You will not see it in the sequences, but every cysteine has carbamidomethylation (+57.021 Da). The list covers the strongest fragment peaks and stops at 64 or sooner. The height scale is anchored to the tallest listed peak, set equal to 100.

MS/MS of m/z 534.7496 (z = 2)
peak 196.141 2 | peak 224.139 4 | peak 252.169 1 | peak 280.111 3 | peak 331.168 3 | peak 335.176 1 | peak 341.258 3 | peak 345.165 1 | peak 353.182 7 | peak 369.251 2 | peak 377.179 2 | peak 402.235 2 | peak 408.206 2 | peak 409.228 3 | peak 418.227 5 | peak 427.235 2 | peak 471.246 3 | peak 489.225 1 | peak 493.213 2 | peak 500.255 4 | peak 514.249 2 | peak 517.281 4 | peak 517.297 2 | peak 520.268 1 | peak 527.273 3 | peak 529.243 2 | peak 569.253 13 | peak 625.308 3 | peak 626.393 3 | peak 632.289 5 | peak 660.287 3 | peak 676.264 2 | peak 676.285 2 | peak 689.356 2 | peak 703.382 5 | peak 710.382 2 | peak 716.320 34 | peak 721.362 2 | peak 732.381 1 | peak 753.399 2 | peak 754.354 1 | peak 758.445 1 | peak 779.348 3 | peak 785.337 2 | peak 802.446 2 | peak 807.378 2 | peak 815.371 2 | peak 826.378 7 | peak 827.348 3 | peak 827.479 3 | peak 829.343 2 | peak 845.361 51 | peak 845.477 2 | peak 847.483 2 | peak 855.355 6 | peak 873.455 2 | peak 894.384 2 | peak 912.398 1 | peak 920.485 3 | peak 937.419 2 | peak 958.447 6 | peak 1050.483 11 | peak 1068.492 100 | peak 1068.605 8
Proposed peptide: no reliable match

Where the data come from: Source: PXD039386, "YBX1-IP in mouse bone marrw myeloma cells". Biological source: Mus musculus. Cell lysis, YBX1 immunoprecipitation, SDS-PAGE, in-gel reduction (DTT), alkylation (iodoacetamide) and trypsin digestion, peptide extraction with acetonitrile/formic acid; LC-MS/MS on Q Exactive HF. Conditions of this sample: material: bone marrow myeloma cells; treatment: immunoprecipitation with anti-YBX1 antibody; extract: YBX1 immunoprecipitate, in-gel trypsin digest. Proteins were cut into peptides with trypsin. The instrument in this experiment was Q Exactive HF; ions were fragmented by CID.